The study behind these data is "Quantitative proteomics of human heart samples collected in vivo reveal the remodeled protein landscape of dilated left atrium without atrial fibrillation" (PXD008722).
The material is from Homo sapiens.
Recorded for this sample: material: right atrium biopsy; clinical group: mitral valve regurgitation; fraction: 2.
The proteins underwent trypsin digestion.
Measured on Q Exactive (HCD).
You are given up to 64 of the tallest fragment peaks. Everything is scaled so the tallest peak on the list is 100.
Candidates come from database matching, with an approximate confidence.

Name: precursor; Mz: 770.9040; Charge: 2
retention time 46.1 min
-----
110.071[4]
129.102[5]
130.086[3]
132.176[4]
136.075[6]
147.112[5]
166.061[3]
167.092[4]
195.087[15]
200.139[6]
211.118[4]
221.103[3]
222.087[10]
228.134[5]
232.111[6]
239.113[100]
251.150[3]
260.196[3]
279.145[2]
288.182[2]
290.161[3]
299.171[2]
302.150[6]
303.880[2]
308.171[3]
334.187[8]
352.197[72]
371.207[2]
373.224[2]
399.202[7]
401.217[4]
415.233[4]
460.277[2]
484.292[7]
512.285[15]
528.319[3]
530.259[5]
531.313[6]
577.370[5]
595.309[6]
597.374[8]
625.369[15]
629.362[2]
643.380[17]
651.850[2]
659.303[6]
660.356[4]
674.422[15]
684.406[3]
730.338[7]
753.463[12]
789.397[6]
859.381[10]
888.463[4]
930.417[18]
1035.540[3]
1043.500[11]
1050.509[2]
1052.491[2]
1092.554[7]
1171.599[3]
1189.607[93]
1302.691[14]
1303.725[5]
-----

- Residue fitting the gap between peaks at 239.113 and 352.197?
  The match is leucine or isoleucine (L/I): gap 113.084, residue mass 113.084.

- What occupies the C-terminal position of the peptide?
  Lysine (K)

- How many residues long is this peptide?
  A total of 14 residues.

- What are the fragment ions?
  147.11: y1 +K; 260.20: y2 +L; 460.28: y4 +EA; 531.31: y5 +A; 660.36: y6 +Q(+0.98); 789.40: y7 +E; 888.46: y8 +V; 1035.54: y9 +F; 1092.55: y10 +G; 1189.61: y11 +P; 595.31: y11^2; 1302.69: y12 +L; 651.85: y12^2; 239.11: b2 +TH; 352.20: b3 +L; 129.10: y1-18; 130.09: y1-17; 1171.60: y11-18; 221.10: b2-18; 334.19: b3-18; 211.12: a2; 251.15: internal HL; 302.15: internal PGF; 401.22: internal PGFV; 415.23: internal LPGF; 530.26: internal PGFVE; 659.30: internal PGFVEQ(+0.98); 110.07: imm(H)

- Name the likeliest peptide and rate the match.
  THLPGFVEQ(+0.98)AEALK
Assignment confidence: confident